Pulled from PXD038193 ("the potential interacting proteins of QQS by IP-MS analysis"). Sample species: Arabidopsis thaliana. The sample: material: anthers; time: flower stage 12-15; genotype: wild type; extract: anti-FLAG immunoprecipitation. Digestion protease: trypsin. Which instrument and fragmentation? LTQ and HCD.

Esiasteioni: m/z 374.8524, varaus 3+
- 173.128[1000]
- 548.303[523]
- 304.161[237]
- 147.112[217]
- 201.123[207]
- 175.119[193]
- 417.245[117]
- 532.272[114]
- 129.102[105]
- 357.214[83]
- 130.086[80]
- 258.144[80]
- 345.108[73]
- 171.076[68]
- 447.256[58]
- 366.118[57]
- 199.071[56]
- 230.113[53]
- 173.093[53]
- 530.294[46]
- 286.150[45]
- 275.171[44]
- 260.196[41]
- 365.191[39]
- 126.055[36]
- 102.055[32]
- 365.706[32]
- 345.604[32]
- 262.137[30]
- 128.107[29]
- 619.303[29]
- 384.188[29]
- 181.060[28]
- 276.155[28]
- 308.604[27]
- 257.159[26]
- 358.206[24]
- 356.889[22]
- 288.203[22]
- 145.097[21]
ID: LNFESDNVGK
Match confidence: high
Modifications: none
Precursor mass error: +0.1 ppm
Matched intensity: 17%
Cleavages seen: 4 of 9
Source protein: F-box domain-containing protein (C24_LOCUS15518, A0A5S9XL09)
Residues: 475-484
Taxon: Arabidopsis thaliana
Neutral mass: 1121.535 Da
Peak identities:
147.112,y1 +K
417.245,y4 +NVG
532.272,y5 +D
619.303,y6 +S
129.102,y1-H2O
130.086,y1-NH3
102.055,immonium E